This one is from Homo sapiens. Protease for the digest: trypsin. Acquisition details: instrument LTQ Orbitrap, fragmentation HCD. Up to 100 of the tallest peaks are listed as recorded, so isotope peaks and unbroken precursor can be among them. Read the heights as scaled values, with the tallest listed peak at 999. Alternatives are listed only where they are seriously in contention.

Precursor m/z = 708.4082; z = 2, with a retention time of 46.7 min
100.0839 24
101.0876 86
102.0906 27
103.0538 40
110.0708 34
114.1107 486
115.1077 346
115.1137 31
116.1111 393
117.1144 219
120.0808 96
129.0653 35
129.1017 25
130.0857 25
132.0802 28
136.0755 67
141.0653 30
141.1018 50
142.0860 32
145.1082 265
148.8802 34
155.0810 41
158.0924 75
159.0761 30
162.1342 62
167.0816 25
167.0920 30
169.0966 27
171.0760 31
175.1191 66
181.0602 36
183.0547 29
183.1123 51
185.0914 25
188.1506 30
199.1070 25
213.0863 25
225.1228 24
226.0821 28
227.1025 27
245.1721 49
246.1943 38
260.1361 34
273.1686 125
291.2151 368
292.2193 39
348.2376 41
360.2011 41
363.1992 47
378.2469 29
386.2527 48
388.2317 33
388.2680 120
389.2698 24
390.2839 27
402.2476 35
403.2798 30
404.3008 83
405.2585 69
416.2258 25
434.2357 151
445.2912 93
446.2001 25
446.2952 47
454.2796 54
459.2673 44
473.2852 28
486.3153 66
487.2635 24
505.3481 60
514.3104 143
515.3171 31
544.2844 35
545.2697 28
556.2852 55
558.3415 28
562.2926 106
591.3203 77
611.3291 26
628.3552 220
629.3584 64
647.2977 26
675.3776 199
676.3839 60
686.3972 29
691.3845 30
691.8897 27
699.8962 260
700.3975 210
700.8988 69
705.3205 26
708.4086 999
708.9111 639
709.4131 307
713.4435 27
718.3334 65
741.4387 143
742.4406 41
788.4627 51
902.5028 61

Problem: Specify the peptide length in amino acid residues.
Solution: 11 residues in total.

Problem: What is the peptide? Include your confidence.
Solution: [iTRAQ4plex]-QLQNIIQATSR - 99%

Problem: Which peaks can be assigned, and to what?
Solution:
- 708.4086: prec++
- 708.9111: prec++ M+1
- 114.1107: reporter ion
- 116.1111: reporter ion
- 115.1077: reporter ion
- 709.4131: prec++ M+2
- 145.1082: whole tag
- 699.8962: prec-NH3++
- 628.3552: b4
- 117.1144: reporter ion
- 700.3975: prec-NH3++ M+1
- 675.3776: y6
- 434.2357: y4
- 514.3104: b3
- 741.4387: b5
- 273.1686: b1
- 562.2926: y5
- 158.0924: y1-NH3
- 700.8988: prec-NH3++ M+2
- 175.1191: y1
- 486.3153: a3
- 629.3584: b4 M+1
- 902.5028: y8
- 676.3839: y6 M+1
- 788.4627: y7
- 245.1721: a1
- 386.2527: b2
- 363.1992: y3
- 742.4406: b5 M+1
- 544.2844: y5-H2O
- 115.1137: reporter ion
- 515.3171: b3 M+1
- 545.2697: y5-NH3
- 713.4435: a5
- 611.3291: b4-NH3
- 416.2258: y4-H2O

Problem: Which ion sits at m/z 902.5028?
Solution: The ion observed at m/z 902.5028 is y8. It represents the last 8 residues (NIIQATSR), charge 1+.

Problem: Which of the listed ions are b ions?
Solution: b1, b2, b3, b4 and b5.

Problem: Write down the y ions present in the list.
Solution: y1, y3, y4, y5, y6, y7 and y8.

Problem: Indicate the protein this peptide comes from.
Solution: Desmoplakin (DSP, P15924), residues 271 to 281.